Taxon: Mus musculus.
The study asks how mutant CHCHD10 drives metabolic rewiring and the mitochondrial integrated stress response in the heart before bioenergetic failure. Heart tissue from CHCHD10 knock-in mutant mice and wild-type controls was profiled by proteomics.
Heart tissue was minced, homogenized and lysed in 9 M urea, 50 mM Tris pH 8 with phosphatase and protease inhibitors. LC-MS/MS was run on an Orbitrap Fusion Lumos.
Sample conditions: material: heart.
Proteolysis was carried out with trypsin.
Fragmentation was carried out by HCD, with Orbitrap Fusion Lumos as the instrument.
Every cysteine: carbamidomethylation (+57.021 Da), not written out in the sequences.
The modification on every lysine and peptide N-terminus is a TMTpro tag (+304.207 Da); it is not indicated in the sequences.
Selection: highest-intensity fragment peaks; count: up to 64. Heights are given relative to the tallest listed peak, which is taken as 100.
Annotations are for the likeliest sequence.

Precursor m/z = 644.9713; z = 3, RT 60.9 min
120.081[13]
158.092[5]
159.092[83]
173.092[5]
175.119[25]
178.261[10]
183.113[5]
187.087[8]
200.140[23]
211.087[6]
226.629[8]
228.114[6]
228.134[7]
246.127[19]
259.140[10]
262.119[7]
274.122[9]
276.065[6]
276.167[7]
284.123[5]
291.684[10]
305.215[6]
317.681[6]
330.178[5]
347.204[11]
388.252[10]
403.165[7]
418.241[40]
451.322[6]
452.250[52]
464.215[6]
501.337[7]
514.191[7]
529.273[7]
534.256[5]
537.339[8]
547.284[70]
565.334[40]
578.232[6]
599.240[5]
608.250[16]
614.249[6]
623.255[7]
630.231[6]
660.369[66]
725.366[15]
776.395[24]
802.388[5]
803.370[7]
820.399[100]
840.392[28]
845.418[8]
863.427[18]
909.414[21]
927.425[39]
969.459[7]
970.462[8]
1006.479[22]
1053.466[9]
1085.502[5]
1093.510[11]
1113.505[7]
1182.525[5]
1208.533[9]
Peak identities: 158.092: y1-NH3, 159.092: immonium W, 173.092: internal-AT, 175.119: y1, 246.127: internal-LC-CO, 259.140: y2-NH3, 274.122: internal-LC, 276.065: internal-CD, 276.167: y2, 305.215: whole tag, 330.178: y3-NH3, 347.204: y3, 403.165: internal-CIE, 418.241: y4, 452.250: b1, 501.337: b2-CH4SO, 529.273: y5-H2O, 537.339: a2, 547.284: y5, 565.334: b2, 660.369: y6, 725.366: b3, 776.395: b4-CH4SO, 802.388: y7-H2O, 803.370: y7-NH3, 820.399: y7, 840.392: b4, 863.427: b5-CH4SO, 909.414: b5-H2O, 927.425: b5, 1006.479: y8, 1085.502: a6, 1093.510: y9, 1113.505: b6, 1208.533: y10
Match: M(ox)LCDSWCIEAATR
Est. probability: 0.99
Modified residues: oxidation on M1
Formula: C74[13C]7H130N20[15N]2O26S3
Intensity explained: 78%
Protein's organism: Mus musculus
Observed mass: 1931.892 Da